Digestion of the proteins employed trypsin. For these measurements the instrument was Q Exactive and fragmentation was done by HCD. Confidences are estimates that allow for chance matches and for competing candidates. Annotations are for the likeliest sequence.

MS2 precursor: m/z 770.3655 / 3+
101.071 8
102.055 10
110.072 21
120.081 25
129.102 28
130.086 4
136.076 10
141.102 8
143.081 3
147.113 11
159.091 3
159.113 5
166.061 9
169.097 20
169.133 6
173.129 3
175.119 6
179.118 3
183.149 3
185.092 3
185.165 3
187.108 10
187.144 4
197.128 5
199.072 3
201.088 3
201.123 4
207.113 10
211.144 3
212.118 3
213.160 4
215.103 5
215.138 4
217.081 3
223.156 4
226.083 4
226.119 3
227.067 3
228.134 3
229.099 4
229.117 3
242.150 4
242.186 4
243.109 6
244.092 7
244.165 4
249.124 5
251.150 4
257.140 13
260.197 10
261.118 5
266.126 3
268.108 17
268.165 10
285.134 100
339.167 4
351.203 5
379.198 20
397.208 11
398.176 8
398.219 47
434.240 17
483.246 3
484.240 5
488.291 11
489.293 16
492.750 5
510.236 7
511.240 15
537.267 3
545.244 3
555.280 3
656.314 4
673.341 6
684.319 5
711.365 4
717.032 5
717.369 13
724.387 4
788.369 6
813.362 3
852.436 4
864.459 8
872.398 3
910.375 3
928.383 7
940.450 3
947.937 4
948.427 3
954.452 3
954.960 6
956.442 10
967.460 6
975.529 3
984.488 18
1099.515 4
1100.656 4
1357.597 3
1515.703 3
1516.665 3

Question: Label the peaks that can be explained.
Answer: 285.134 is b2, 398.219 is b3, 120.081 is imm F, 110.072 is imm H, 984.488 is y8, 257.140 is a2, 397.208 is int(PAVE), 268.165 is int(PAV), 102.055 is imm E, 398.176 is y3, 101.071 is imm Q, 244.092 is y2-17, 243.109 is y2-18, 673.341 is y5, 967.460 is y8-17, 788.369 is y6, 484.240 is y8-17^2, 492.750 is y8^2, 261.118 is y2, 947.937 is b17-17^2, 1099.515 is y9, 656.314 is y5-17, 545.244 is y4, 1357.597 is y11, 555.280 is int(PAVESA), 872.398 is y15^2

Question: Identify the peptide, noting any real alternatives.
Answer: FHIPAVESAEEDPVDKFHQN (confidence 99%)

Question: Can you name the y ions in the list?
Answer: y2, y3, y4, y5, y6, y8, y9, y11 and y15.